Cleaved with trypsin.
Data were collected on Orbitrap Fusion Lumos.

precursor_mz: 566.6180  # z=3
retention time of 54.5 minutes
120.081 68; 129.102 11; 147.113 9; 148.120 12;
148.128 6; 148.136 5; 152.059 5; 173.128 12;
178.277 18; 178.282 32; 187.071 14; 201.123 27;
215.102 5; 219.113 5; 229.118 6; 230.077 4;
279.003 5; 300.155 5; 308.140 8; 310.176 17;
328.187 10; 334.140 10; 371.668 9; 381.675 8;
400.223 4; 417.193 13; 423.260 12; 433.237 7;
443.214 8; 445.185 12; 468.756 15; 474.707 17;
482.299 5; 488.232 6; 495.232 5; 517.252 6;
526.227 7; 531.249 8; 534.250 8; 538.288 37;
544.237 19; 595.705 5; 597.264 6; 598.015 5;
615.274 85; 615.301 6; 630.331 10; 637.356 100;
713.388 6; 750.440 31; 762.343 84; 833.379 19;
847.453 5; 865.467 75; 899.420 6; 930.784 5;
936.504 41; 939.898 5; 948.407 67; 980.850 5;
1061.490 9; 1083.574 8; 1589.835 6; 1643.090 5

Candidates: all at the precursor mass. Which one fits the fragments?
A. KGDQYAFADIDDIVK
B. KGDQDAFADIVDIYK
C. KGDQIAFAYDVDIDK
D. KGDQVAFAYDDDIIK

KGDQDAFADIVDIYK, option B. Match counts for b and y ions: 1 for A, 22 for B, 1 for C and 2 for D.

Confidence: 99%
Explained peaks: 637.356: y5, 615.274: b6, 762.343: b7, 865.467: y7, 120.081: immonium F, 948.407: b9, 936.504: y8, 538.288: y4, 750.440: y6, 201.123: internal-DI-28, 833.379: b8, 544.237: b5, 310.176: y2, 474.707: b9^2, 468.756: y8^2, 187.071: internal-DA, 417.193: b8^2, 423.260: y3, 129.102: y1-18, 328.187: internal-DIV, 334.140: internal-DAF, 1061.490: b10, 147.113: y1, 381.675: b7^2, 531.249: b10^2, 443.214: internal-DIVD, 308.140: b6^2, 1083.574: y9, 433.237: y7^2, 526.227: b5-18, 229.118: internal-DI, 597.264: b6-18, 300.155: internal-ADI, 219.113: internal-AF, 215.102: internal-VD, 847.453: y7-18